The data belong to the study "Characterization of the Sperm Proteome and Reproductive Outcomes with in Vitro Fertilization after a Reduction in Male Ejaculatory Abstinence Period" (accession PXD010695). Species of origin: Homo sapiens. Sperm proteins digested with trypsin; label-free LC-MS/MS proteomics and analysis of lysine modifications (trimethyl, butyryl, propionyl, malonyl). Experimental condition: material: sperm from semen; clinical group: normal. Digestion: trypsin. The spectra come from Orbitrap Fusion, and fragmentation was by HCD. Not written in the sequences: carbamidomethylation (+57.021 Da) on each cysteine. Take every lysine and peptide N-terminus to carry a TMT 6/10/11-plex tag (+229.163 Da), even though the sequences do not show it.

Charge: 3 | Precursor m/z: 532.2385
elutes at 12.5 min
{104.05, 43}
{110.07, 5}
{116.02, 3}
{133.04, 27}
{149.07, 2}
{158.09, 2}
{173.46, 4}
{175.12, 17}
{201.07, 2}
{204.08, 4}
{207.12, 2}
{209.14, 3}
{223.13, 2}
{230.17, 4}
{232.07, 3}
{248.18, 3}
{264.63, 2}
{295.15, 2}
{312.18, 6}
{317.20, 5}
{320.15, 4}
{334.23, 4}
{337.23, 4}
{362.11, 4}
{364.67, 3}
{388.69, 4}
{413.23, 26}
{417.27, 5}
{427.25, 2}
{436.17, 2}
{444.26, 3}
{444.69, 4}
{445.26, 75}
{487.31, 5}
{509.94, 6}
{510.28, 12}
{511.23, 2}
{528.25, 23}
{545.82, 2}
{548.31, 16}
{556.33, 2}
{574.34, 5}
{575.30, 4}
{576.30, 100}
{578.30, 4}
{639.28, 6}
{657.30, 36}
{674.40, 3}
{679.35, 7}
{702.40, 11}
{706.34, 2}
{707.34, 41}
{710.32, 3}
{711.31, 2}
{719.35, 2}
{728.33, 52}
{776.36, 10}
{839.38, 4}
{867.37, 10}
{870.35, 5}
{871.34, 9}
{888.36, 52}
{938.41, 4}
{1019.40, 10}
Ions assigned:
175.12,y1+ +R
312.18,y2+ +H
413.23,y3+ +T
207.12,y3++
528.25,y4+ +D
264.63,y4++
657.30,y5+ +E
728.33,y6+ +A
364.67,y6++
888.36,y7+ +C
444.69,y7++
1019.40,y8+ +M
317.20,b1+ +S
445.26,b2+ +Q
576.30,b3+ +M
707.34,b4+ +M
867.37,b5+ +C
938.41,b6+ +A
158.09,y1-NH3+
295.15,y2-NH3+
511.23,y4-NH3+
639.28,y5-H2O+
320.15,y5-H2O++
710.32,y6-H2O+
711.31,y6-NH3+
870.35,y7-H2O+
871.34,y7-NH3+
436.17,y7-NH3++
427.25,b2-H2O+
417.27,a2+
548.31,a3+
679.35,a4+
839.38,a5+
204.08,int CA-CO
232.07,int CA
104.05,imm(M)
110.07,imm(H)
133.04,imm(C(cam))
230.17,whole tag
First choice: SQMMCAEDTHR (near certain)
Modifications: only the fixed ones
Chemical formula: C59[13C]4H104N19[15N]O22S3
Error: +2.3 ppm
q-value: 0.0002
Order taken from the database: none